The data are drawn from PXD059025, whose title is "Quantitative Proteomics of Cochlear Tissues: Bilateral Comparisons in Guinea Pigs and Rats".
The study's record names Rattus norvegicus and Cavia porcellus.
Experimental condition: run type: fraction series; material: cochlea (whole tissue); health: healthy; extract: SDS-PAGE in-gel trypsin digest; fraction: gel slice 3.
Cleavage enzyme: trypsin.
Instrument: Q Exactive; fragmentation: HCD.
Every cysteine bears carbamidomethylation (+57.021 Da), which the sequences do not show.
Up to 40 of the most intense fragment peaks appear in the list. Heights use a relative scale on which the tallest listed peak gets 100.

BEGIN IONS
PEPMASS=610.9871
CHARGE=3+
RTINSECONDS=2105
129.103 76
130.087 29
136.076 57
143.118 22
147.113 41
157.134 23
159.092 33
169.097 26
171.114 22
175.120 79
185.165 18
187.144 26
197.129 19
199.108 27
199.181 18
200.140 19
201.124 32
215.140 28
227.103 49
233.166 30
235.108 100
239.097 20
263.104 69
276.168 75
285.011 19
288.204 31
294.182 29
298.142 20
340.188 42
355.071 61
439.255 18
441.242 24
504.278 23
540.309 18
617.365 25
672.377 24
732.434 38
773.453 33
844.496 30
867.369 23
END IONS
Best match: M(ox)QHLEETLTPELVFK (fairly confident, 90%)
Formula: C82H131N19O26S
Calculated mass: 1829.9233 Da
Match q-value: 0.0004
Neutral mass: 1829.939 Da
Interpreted peaks: 129.103: y1-H2O, 276.168: y2-H2O, 147.113: y1, 732.434: y6, 294.182: y2, 130.087: y1-NH3, 617.365: y5-H2O, 867.369: b7-H2O, 197.129: y3^2